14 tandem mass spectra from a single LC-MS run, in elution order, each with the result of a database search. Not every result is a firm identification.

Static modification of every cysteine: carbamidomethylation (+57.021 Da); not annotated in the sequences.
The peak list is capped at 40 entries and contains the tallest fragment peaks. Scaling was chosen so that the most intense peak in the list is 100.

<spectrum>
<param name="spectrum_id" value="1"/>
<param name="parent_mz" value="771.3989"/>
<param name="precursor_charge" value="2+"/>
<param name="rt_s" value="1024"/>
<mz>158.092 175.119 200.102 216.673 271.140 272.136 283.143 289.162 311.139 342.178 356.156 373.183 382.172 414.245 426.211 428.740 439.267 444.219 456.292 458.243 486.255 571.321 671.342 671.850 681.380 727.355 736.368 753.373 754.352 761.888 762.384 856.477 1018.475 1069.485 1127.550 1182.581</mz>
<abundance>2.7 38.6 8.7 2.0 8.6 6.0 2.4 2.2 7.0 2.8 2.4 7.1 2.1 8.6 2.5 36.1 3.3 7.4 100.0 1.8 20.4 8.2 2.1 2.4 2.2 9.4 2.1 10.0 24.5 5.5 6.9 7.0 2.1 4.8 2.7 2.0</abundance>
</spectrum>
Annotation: [(175.119, "y1"), (428.740, "y9++"), (486.255, "y10++"), (200.102, "b2"), (414.245, "y4"), (271.140, "b3"), (856.477, "y9"), (762.384, "precursor-NH3++"), (761.888, "precursor-H2O++"), (342.178, "b4"), (1127.550, "b12"), (158.092, "y1-NH3"), (681.380, "y7-NH3"), (671.342, "y14++"), (1182.581, "y12-NH3")]
Potential peptides:
  AQAALDDSAAGRPAAR selected as M+1 0.90
Bonds covered: 7 of 15 | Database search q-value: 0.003 | Protein match: Methionine synthase (metH, Q0RU92) | Order not shown by the fragments: A1-Q2, L5-D6, S8-R12, P13-A15

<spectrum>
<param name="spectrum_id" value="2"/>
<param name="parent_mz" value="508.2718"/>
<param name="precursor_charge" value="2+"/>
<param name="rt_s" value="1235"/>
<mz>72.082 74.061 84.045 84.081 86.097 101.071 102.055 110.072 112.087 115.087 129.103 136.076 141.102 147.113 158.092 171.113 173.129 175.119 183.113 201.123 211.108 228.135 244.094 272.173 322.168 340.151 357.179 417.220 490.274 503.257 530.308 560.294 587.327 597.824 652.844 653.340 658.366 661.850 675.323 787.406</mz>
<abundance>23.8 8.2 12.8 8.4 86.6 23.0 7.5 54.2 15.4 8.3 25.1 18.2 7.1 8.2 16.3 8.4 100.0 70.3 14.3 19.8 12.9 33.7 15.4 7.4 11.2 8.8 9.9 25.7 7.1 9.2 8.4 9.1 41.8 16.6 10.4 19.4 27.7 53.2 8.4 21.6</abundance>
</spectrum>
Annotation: [(86.097, "imm. L/I"), (175.119, "y1"), (587.327, "y6"), (228.135, "b2"), (658.366, "y7"), (417.220, "y4"), (787.406, "y8"), (158.092, "y1-NH3"), (244.094, "int(NE)"), (112.087, "imm. R-NH3"), (211.108, "b2-NH3"), (84.045, "imm. E-H2O"), (357.179, "b3"), (340.151, "b3-NH3"), (530.308, "y5"), (171.113, "int(GI)"), (102.055, "imm. E")]
Potential peptides:
  LNEAGIANGR selected as M+1 0.99
Bonds covered: 6 of 9 | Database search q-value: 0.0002 | Protein match: Alpha-methylacyl-CoA racemase (FRAAL3412, Q0RKA2) | Order not shown by the fragments: L1-N2, A7-G9

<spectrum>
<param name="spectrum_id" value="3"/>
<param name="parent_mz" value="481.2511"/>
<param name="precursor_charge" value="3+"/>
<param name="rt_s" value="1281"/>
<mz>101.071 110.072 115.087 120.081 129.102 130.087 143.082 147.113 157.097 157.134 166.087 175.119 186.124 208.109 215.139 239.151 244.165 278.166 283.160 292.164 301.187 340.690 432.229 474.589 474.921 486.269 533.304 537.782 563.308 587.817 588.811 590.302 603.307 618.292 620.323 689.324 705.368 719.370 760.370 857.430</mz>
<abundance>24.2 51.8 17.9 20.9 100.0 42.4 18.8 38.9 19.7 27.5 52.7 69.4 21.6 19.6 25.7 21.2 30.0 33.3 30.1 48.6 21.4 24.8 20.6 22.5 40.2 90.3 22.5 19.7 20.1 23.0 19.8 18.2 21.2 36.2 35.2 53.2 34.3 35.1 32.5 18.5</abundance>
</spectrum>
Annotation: [(129.102, "y1-H2O"), (486.269, "b4"), (689.324, "y7"), (292.164, "b5++"), (130.087, "y1-NH3"), (147.113, "y1"), (618.292, "y6"), (760.370, "y8"), (283.160, "b5-H2O++"), (244.165, "y2"), (340.690, "b6++"), (301.187, "y3"), (432.229, "y4")]
Potential peptides:
  LRESPPAAGEMGPK selected as M+2 0.99
Bonds covered: 9 of 13 | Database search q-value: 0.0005 | Protein match: Effector-associated domain-containing protein (FRAAL4151, Q0RI78) | Order not shown by the fragments: L1-S4, G9-E10

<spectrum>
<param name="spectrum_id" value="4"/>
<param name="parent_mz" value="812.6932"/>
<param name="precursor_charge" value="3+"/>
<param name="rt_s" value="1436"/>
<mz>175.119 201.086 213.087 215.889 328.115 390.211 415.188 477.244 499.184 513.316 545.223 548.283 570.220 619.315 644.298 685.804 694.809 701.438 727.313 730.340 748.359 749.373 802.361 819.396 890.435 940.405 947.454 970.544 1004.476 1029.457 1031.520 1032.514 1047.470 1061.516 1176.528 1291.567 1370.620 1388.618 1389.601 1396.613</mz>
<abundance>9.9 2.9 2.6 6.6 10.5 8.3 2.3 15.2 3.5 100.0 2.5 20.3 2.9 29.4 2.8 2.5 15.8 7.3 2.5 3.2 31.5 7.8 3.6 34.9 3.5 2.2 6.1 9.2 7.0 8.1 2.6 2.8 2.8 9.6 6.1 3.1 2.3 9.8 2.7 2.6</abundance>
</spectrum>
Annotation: [(819.396, "y9"), (748.359, "y8"), (619.315, "y7"), (548.283, "y6"), (694.809, "y16++"), (477.244, "y5"), (328.115, "int(PDD)"), (175.119, "y1"), (1388.618, "y16"), (1061.516, "y13"), (390.211, "y4"), (1029.457, "b12-H2O"), (1004.476, "y12"), (947.454, "y11"), (1176.528, "y14"), (802.361, "b9"), (890.435, "y10"), (730.340, "y8-H2O"), (1291.567, "y15"), (201.086, "int(AE)"), (644.298, "b7"), (1047.470, "b12"), (213.087, "int(PD)"), (685.804, "y16-H2O++"), (415.188, "b4"), (1370.620, "y16-H2O")]
Potential peptides:
  VGEESAATGSSAPDDGGGAAEAASGGTR selected as M+1 0.99
Bonds covered: 17 of 27 | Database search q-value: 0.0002 | Protein match: DNA topoisomerase 1 (topA, Q0RBI4) | Order not shown by the fragments: V1-E4, S5-A7, T8-G9, S10-A12, G25-T27

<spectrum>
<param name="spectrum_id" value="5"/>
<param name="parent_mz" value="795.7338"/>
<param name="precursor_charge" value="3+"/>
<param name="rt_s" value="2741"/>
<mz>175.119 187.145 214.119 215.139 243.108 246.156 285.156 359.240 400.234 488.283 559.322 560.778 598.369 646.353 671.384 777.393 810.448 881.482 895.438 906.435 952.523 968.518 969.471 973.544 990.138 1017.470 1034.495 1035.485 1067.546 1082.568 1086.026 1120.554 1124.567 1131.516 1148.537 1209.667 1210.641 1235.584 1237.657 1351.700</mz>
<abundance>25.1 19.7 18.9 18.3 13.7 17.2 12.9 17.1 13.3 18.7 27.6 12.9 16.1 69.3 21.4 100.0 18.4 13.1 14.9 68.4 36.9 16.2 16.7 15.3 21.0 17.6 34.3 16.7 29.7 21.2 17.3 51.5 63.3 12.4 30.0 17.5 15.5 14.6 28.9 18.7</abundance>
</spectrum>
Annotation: [(777.393, "y7"), (646.353, "y6"), (906.435, "y8"), (1124.567, "b11"), (952.523, "b9"), (1034.495, "y9"), (1148.537, "y10"), (1067.546, "b10"), (1237.657, "b12"), (559.322, "y5"), (175.119, "y1"), (187.145, "a2"), (1351.700, "b13"), (488.283, "y4"), (810.448, "b7"), (215.139, "b2"), (1017.470, "y9-NH3"), (1209.667, "a12"), (1086.026, "y20++"), (246.156, "y2"), (359.240, "y3"), (598.369, "b5"), (243.108, "int(NQ)"), (881.482, "b8"), (285.156, "int(GLN)"), (1131.516, "y10-NH3")]
Potential peptides:
  ITLNRPDAAN(+0.98)GLNQEMSAELAR 0.99
Precursor mass error: +1.7 ppm | Bonds covered: 17 of 21 | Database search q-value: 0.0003 | Protein match: Acyl-CoA hydratase (FRAAL0396, Q0RTM7) | Order not shown by the fragments: I1-T2, L3-R5, P6-D7

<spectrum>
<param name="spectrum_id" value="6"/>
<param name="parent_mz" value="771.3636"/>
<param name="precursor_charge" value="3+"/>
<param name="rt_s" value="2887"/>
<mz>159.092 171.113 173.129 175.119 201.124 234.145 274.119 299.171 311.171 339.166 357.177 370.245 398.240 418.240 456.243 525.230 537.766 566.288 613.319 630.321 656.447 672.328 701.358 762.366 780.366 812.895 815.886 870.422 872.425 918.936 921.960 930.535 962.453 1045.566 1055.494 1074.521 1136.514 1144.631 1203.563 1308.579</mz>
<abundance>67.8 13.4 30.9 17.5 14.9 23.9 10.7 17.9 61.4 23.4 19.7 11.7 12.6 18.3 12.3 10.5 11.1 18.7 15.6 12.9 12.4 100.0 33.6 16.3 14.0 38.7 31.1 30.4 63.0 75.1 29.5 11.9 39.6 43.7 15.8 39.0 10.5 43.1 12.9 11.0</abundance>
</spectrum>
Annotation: [(918.936, "y18++"), (159.092, "imm. W"), (962.453, "y19++"), (812.895, "y16++"), (701.358, "y7"), (173.129, "a2"), (418.240, "y4"), (175.119, "y1"), (762.366, "y15++"), (1055.494, "y20++"), (201.124, "b2"), (630.321, "y6")]
Potential peptides:
  SLWSPDTGRWPGPGDAPDATAR selected as M+2 0.90
Bonds covered: 9 of 21 | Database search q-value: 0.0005 | Protein match: non-specific serine/threonine protein kinase (pknA, Q0RB11) | Order not shown by the fragments: S1-L2, P5-D6, G8-D15, P17-D18, A19-A21

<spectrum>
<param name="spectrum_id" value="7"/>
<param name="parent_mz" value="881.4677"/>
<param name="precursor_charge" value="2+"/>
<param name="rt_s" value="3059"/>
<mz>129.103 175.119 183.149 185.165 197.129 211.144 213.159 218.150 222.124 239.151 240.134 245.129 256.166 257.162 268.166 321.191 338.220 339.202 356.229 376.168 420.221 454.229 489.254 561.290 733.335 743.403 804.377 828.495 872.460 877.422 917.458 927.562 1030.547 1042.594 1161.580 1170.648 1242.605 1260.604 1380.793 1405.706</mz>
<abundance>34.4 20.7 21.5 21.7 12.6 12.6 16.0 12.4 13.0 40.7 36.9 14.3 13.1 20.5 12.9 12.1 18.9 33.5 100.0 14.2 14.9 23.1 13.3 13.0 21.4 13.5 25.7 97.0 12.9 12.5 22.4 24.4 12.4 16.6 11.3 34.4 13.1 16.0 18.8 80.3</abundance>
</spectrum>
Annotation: [(356.229, "b3"), (1405.706, "y13"), (239.151, "b2-H2O"), (240.134, "b2-NH3"), (129.103, "y1-H2O"), (339.202, "b3-NH3"), (804.377, "y8"), (917.458, "y9"), (733.335, "y7"), (257.162, "b2"), (338.220, "b3-H2O"), (245.129, "int(PF)"), (376.168, "int(PFM)"), (489.254, "int(PFML)"), (561.290, "y5"), (872.460, "precursor-NH3++"), (197.129, "int(VP)"), (218.150, "y2"), (1030.547, "y10"), (1161.580, "y11")]
Potential peptides:
  QKVPFMLLAGDEDVAK selected as M+1 0.99
Bonds covered: 9 of 15 | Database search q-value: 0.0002 | Protein match: Threonine--tRNA ligase (thrS, Q0RFD7) | Order not shown by the fragments: Q1-K2, P4-F5, G10-D11, E12-V14, A15-K16

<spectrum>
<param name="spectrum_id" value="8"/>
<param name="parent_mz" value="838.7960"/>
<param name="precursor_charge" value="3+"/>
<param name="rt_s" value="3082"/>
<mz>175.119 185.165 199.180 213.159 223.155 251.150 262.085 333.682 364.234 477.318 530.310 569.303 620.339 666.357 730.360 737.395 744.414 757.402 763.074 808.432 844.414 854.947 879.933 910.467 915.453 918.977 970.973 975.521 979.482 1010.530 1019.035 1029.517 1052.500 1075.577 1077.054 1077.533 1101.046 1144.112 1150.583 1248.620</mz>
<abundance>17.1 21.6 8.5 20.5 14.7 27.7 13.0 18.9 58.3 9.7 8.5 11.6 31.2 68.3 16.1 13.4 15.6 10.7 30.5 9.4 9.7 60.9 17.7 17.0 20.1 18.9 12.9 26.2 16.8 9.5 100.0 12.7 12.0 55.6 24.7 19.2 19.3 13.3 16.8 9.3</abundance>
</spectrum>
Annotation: [(1019.035, "y19++"), (854.947, "y16++"), (364.234, "b3"), (1075.577, "y20++"), (620.339, "y11++"), (763.074, "y21+++"), (251.150, "int(IH)"), (975.521, "y18++"), (918.977, "y17++"), (175.119, "y1"), (910.467, "y17-NH3++"), (223.155, "int(IH-CO)"), (1144.112, "y21++"), (477.318, "b4"), (1010.530, "y19-NH3++"), (199.180, "a2")]
Potential peptides:
  LIHLSLQPLSGDAWQAGGQPLRR selected as M+1 0.90
Bonds covered: 8 of 22 | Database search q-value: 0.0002 | Protein match: Aminoglycoside phosphotransferase (FRAAL4065, Q0RIG2) | Order not shown by the fragments: P8-D12, A13-R22

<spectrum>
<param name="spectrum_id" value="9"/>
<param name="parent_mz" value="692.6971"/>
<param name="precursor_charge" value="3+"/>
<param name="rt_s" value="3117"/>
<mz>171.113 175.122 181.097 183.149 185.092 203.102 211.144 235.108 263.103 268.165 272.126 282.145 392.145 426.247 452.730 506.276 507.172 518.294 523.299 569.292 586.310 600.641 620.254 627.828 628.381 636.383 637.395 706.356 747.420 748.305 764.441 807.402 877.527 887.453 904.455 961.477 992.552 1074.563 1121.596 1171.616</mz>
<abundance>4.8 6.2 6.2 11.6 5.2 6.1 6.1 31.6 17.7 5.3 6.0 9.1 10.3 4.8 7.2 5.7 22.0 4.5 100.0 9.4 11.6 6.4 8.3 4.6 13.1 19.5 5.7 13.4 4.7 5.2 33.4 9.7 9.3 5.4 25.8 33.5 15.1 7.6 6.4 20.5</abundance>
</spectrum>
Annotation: nothing assigned
Potential peptides: no reliable match

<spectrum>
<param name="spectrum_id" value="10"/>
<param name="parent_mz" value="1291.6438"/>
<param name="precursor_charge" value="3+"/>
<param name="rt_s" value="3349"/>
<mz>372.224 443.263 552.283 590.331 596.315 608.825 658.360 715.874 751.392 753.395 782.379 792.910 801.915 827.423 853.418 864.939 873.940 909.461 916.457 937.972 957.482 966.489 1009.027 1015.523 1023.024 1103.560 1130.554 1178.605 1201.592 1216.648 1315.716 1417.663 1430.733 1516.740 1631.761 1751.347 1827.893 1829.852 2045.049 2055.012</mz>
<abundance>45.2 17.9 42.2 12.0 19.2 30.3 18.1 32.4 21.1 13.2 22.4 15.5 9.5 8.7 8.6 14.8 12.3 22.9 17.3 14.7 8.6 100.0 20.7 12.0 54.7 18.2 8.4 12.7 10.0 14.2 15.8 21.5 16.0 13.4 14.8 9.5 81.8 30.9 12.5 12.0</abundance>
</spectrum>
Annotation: [(1827.893, "y16"), (1023.024, "b22++"), (372.224, "y3"), (552.283, "b11++"), (715.874, "b14++"), (608.825, "b12++"), (909.461, "b19++"), (782.379, "b8"), (1417.663, "y12"), (751.392, "b15++"), (596.315, "b6"), (1103.560, "b11"), (658.360, "b13++"), (443.263, "y4"), (916.457, "y7"), (1430.733, "b14"), (1315.716, "b13"), (792.910, "b16-H2O++"), (864.939, "b18-H2O++"), (1631.761, "y14"), (937.972, "b20++"), (1216.648, "b12"), (1516.740, "y13"), (753.395, "y6"), (1178.605, "b25++"), (2045.049, "b22"), (873.940, "b18++"), (2055.012, "y19"), (590.331, "y5"), (1015.523, "y8"), (1201.592, "y10"), (1751.347, "y35-H2O++"), (801.915, "b16++"), (853.418, "b9"), (957.482, "b21-H2O++"), (1130.554, "y9")]
Potential peptides:
  RPVGADADALHLVDATSGAGGLPVDVSEADVYYFAPQK selected as M+1 0.99
Bonds covered: 24 of 37 | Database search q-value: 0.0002 | Protein match: Phosphoserine aminotransferase (serC, Q0RUF0) | Order not shown by the fragments: R1-D6, A7-D8, L10-H11, S17-G18, G21-L22, P23-V24, S27-E28, P36-K38

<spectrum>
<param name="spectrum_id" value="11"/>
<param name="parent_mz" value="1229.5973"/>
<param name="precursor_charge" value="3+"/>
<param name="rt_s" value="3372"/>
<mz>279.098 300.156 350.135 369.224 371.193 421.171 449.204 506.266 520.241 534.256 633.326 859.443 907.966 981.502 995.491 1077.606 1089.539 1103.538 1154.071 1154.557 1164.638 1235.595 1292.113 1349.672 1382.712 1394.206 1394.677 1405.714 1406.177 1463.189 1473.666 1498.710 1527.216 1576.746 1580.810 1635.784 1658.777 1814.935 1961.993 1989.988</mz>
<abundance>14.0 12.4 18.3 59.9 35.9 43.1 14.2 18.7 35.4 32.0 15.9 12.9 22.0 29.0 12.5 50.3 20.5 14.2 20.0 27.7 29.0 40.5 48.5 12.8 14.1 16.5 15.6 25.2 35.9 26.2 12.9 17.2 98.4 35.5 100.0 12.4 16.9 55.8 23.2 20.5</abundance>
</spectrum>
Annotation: [(1580.810, "y16"), (369.224, "y3"), (1814.935, "y18"), (1077.606, "y11"), (1235.595, "y23++"), (371.193, "b4"), (534.256, "b5"), (981.502, "y19++"), (1164.638, "y12"), (1961.993, "y19"), (907.966, "y18++"), (1089.539, "y21++"), (1154.071, "y22++"), (633.326, "b6"), (1103.538, "b11"), (1382.712, "y14"), (279.098, "int(DY)"), (859.443, "y17++"), (300.156, "int(AID)")]
Potential peptides:
  AAIDYVGADNILYETDFPHPTSMSPGPVSSALPPR selected as M+1 0.99
Bonds covered: 15 of 34 | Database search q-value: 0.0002 | Protein match: Amidohydrolase-related domain-containing protein (FRAAL3096, Q0RL65) | Order not shown by the fragments: A1-D4, G7-I11, T15-D16, P20-T21, S22-M23, P25-L32, P33-R35

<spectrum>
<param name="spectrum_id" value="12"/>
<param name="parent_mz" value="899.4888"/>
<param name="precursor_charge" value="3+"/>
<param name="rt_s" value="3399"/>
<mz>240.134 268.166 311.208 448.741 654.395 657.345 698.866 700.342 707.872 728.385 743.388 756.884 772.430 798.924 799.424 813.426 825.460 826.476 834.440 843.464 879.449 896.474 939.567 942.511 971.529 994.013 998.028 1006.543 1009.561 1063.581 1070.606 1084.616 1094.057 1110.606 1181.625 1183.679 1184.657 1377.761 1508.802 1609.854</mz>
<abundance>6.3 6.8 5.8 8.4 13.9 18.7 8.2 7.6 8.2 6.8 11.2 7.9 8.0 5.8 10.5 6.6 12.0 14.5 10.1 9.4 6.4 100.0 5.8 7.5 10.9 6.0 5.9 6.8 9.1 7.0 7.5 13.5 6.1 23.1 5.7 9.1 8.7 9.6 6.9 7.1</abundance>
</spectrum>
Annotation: [(896.474, "y8"), (1110.606, "y10"), (657.345, "y5"), (743.388, "b16++"), (799.424, "y7"), (834.440, "b18-H2O++"), (1009.561, "y9"), (448.741, "y8++"), (707.872, "b15++"), (698.866, "b15-H2O++"), (1070.606, "b11"), (728.385, "y6"), (268.166, "int(PGL)"), (879.449, "y8-NH3"), (240.134, "int(PAA)")]
Potential peptides:
  APGLLGVIHPDGADTAVTLPAAPWAQR selected as M+2 0.90
Bonds covered: 9 of 26 | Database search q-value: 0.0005 | Protein match: Glycosyl hydrolase (glgX, Q0RDG1) | Order not shown by the fragments: A1-D11, G12-T15, P23-R27

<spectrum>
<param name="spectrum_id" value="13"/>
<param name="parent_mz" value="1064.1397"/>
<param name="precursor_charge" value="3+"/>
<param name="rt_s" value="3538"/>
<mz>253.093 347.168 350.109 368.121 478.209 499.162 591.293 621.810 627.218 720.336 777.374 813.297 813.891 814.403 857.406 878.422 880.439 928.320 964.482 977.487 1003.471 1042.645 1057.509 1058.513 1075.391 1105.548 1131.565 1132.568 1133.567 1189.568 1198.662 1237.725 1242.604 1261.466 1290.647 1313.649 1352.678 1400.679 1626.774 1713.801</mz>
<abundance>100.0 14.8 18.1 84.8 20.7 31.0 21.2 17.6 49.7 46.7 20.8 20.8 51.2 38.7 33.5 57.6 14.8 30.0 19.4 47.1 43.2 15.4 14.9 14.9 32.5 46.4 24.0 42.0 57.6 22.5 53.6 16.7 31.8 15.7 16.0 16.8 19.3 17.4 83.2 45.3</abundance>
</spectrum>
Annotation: [(253.093, "b2"), (368.121, "b3"), (1626.774, "y14"), (878.422, "y7"), (813.891, "y14++"), (627.218, "b5"), (977.487, "y8"), (1105.548, "y9"), (1713.801, "y15"), (857.406, "y15++"), (1075.391, "b8"), (1242.604, "y10"), (499.162, "b4"), (928.320, "b7"), (591.293, "y5"), (813.297, "b6"), (777.374, "y6"), (478.209, "y4"), (964.482, "y17++"), (350.109, "b3-H2O"), (621.810, "y10++"), (1400.679, "y12"), (1313.649, "y11"), (1261.466, "b9"), (1057.509, "y18++"), (347.168, "y3")]
Potential peptides:
  DHDMQWDFWTLSPESAHQVTWLMGDR selected as M+2 0.99
Bonds covered: 20 of 25 | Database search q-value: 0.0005 | Protein match: Catalase (katA, Q0RKZ4) | Order not shown by the fragments: D1-H2, T10-L11, P13-E14, G24-R26

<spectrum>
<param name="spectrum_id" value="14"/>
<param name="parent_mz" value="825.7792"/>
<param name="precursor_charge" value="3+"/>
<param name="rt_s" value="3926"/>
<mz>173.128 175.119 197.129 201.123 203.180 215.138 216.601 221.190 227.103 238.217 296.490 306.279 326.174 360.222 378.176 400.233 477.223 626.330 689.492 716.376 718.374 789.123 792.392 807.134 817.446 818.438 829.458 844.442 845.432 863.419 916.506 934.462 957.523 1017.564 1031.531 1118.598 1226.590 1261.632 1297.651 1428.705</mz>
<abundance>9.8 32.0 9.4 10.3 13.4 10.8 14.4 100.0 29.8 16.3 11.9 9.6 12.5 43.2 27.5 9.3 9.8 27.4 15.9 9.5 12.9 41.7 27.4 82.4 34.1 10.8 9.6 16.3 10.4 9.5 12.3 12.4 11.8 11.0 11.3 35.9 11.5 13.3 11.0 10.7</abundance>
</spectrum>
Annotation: [(1118.598, "y10"), (817.446, "y7"), (175.119, "y1"), (844.442, "b7"), (718.374, "y6"), (916.506, "y8"), (957.523, "b8"), (1017.564, "y9"), (829.458, "b15++"), (716.376, "b6")]
Potential peptides:
  RMVESLQISAQLTTVVEVDVTR selected as M+1 0.85
  anything else 0.15
Bonds covered: 9 of 21 | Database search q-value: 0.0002 | Protein match: Dihydrolipoamide acetyltransferase component of pyruvate dehydrogenase complex (sucB, Q0RFF3) | Order not shown by the fragments: R1-L6, S9-L12, E17-T21

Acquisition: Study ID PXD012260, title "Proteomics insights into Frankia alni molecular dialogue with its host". Sample species: Frankia alni ACN14a. Sample conditions: strain: ACN14a. Digestion: trypsin. Instrument | Q Exactive.